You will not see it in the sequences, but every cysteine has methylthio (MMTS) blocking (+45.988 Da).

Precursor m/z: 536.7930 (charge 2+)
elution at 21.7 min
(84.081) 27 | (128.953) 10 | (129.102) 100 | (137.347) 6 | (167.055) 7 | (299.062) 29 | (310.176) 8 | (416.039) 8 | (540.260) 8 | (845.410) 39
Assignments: immonium K-NH3 = 84.081, y1-H2O = 129.102, y2 = 310.176, y4 = 540.260, y7 = 845.410
Interpretation: KVPAHTEYK
Certainty: fairly confident
Next best: none in contention
Chemical formula: C49H77N13O14
Error: +0.1 ppm
Matched intensity: 75%

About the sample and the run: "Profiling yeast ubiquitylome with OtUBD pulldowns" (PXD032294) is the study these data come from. The sample analysed here came from Saccharomyces cerevisiae. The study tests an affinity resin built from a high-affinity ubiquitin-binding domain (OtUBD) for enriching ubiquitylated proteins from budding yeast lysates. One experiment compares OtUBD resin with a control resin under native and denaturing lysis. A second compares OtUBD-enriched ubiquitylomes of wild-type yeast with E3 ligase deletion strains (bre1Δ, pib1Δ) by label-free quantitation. The sample: material: whole cell lysate, affinity pulldown eluate; medium: YPD; time: mid-exponential phase. Proteins were subjected to digestion with trypsin. The data come from Q Exactive.